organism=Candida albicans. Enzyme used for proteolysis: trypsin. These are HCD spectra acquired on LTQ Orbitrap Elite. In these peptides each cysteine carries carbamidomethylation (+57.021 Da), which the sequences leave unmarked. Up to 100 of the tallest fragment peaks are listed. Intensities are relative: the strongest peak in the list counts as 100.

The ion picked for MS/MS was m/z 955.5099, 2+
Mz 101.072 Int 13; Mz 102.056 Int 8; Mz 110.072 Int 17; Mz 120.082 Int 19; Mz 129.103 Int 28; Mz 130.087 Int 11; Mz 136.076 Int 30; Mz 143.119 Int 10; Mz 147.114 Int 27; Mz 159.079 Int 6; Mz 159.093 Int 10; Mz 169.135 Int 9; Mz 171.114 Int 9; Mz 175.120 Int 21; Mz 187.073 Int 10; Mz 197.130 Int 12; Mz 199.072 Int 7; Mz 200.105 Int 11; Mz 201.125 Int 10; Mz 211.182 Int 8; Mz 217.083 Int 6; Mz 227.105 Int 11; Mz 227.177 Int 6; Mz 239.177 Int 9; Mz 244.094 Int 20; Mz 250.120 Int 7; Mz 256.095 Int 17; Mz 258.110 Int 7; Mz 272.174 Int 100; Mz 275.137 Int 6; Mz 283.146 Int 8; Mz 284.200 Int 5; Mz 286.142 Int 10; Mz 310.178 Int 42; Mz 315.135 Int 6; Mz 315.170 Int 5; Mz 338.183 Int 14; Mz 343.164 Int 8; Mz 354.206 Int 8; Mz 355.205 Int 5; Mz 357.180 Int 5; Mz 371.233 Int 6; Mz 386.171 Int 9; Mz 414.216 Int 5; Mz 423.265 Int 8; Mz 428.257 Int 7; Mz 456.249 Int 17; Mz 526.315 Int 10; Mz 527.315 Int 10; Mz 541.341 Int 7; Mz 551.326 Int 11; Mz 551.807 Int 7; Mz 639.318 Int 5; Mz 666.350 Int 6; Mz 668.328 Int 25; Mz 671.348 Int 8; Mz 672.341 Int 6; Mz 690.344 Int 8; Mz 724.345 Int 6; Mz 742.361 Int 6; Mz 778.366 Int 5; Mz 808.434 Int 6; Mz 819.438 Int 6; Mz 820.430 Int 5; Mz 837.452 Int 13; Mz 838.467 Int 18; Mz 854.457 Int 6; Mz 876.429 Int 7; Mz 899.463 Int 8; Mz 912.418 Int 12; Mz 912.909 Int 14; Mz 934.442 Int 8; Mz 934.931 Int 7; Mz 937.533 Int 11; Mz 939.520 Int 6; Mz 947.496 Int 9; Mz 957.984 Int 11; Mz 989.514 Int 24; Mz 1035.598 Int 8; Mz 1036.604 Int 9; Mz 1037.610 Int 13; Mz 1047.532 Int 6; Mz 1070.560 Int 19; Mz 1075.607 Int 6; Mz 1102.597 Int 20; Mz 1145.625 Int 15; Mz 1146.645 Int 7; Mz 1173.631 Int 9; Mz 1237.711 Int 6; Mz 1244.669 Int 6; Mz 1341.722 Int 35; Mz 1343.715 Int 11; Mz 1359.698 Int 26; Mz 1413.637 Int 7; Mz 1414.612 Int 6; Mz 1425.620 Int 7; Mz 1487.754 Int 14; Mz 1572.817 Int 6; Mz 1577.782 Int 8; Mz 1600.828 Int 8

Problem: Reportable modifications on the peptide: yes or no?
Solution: No, there is none to report.

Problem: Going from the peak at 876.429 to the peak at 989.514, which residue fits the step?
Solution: Observed 113.085, residue mass 113.084, matched to leucine or isoleucine (L/I).

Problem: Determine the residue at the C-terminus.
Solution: K, lysine.

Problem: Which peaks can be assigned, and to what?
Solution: 310.178 = y2, 136.076 = imm. Y, 129.103 = y1-H2O, 147.114 = y1, 1359.698 = b12, 989.514 = b8, 1102.597 = b9, 1487.754 = b13, 101.072 = imm. Q, 551.326 = y4, 130.087 = y1-NH3, 386.171 = int AADQ, 1173.631 = b10, 1600.828 = b14, 423.265 = y3, 671.348 = b12-H2O 2+, 551.807 = b9 2+, 258.110 = int AAD, 250.120 = a2, 876.429 = b7, 315.135 = int ADQ, 666.350 = y5, 808.434 = y7, 1244.669 = b11, 357.180 = int DQI

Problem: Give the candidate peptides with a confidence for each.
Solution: NYLDRDVLIAADQIYK [99%]